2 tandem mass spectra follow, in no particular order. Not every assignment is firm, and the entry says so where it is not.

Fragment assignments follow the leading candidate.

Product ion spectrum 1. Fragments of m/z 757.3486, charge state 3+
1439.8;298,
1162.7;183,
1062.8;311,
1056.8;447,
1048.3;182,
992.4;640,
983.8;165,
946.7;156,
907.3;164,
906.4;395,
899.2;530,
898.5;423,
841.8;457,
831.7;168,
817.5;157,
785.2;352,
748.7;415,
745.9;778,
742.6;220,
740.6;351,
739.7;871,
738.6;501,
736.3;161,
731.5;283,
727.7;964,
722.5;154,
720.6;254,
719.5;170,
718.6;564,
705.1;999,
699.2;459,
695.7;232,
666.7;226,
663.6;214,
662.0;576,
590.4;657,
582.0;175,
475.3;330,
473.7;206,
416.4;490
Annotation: 475.3 [y4]; 590.4 [y5 +D]; 718.6 [y6 +K]; 831.7 [y7 +L]; 416.4 [y7++]; 946.7 [y8 +D]; 1162.7 [y10 +SE]; 582.0 [y10++]; 663.6 [y11++ +Y]; 727.7 [y12++ +K]; 785.2 [y13++ +D]; 841.8 [y14++ +L]; 906.4 [y15++ +E]; 992.4 [y16++ +D(+57.02)]; 662.0 [y16+++]; 1056.8 [y17++ +E]; 705.1 [y17+++]; 738.6 [y18+++ +T]; 817.5 [b7]; 1439.8 [b12]; 720.6 [b12++]; 898.5 [b15++ +LKD]; 1062.8 [b18++ +AQE]; 719.5 [y6 13C]
Putative peptide: GTED(+57.02)ELDKYSEDLKDAQEK, probability 0.60; alternatively GTEDE(+57.02)LDKYSEDLKDAQEK, probability 0.15; alternatively GTE(+57.02)DELDKYSEDLKDAQEK, probability 0.10; alternatively none of these, probability 0.15
The doubt is over which residue is modified.
Observed mass: 2269.024 Da

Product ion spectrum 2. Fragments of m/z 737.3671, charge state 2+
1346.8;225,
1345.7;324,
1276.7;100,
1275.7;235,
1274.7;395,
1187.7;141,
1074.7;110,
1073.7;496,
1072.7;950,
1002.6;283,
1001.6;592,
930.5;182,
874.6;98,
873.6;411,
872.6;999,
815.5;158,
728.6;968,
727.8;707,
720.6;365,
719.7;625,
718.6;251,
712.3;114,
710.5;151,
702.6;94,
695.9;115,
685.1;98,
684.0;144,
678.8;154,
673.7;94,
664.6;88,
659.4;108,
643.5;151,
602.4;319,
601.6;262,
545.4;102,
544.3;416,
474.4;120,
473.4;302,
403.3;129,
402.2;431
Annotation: 544.3 [y5]; 643.5 [y6 +V]; 815.5 [y7 +D(+57.02)]; 872.6 [y8 +G]; 1001.6 [y9 +E]; 1072.7 [y10 +A]; 1187.7 [y11 +D]; 1274.7 [y12 +S]; 1345.7 [y13 +A]; 673.7 [y13++]; 602.4 [b6]; 659.4 [b7 +G]; 930.5 [b9 +D(+57.02)V]; 664.6 [y13-H2O++]; 402.2 [b4 or y3]; 473.4 [y4 or b5]; 728.6 [parent-H2O++]; 545.4 [y5 13C]; 873.6 [y8 13C]; 1002.6 [y9 13C]; 1073.7 [y10 13C]; 1275.7 [y12 13C]; 1346.8 [y13 13C]
Putative peptide: KASDAEGD(+57.02)VAALNR, probability 0.90
Modifications: carbamidomethylation on D8 | Formula: C59H100N20O24 | Error: -1.6 ppm | Intensity explained: 70% | Observed mass: 1472.720 Da | Stretches of unproven order: A10-R14

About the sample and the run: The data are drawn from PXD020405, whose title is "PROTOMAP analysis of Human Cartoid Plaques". Species of origin: Homo sapiens. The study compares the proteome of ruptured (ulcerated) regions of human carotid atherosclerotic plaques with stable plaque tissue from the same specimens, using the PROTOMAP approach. Experimental condition: material: carotid atherosclerotic plaque tissue; clinical group: carotid atherosclerosis; method: SDS-PAGE in-gel tryptic digest, label-free LC-MS/MS; fraction: gel band 14. Digestion of the proteins employed trypsin. Which fragmentation method? CID. Fragment masses are of low resolution, good to about 0.5 m/z.